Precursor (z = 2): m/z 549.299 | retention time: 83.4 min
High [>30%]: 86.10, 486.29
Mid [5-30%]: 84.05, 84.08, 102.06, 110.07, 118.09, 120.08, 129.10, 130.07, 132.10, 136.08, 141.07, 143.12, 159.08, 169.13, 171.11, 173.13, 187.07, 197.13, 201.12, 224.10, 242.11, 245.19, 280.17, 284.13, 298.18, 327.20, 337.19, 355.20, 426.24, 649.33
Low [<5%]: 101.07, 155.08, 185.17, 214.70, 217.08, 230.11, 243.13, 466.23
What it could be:
- GEPVTQPGSLL, probability 99%
Modified residues: none; Formula: C48H80N12O17; Calculated mass: 1096.5764 Da; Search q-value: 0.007; From protein: Bcl-2-modifying factor (BMF, Q96LC9); Location: 20-30; Precursor neutral mass: 1096.583 Da
Peaks accounted for: 132.10: y1+ +L; 245.19: y2+ +L; 486.29: y5+ +PGS; 187.07: b2+ +GE; 284.13: b3+ +P; 466.23: b5-H2O+; 159.08: a2+; 155.08: int PG; 169.13: int PV-CO; 173.13: int VT-CO; 197.13: int PV; 201.12: int VT; 224.10: int PGS-H2O; 230.11: int TQ; 242.11: int PGS; 280.17: int PVT-H2O; 298.18: int PVT; 355.20: int PGSL; 426.24: int PVTQ; 84.05: immonium E-H2O; 86.10: immonium L/I; 101.07: immonium Q; 102.06: immonium E

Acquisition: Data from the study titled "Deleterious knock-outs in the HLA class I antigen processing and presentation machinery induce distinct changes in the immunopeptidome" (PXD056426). Sample origin: Homo sapiens. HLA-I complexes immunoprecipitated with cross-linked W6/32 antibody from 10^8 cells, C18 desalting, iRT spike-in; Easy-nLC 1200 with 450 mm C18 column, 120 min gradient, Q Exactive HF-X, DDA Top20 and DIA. The sample: strain: HAP1; material: cultured cells; extract: HLA class I immunopeptides (W6/32 immunoprecipitation). Digestion enzyme: none used. How were the ions fragmented? By HCD.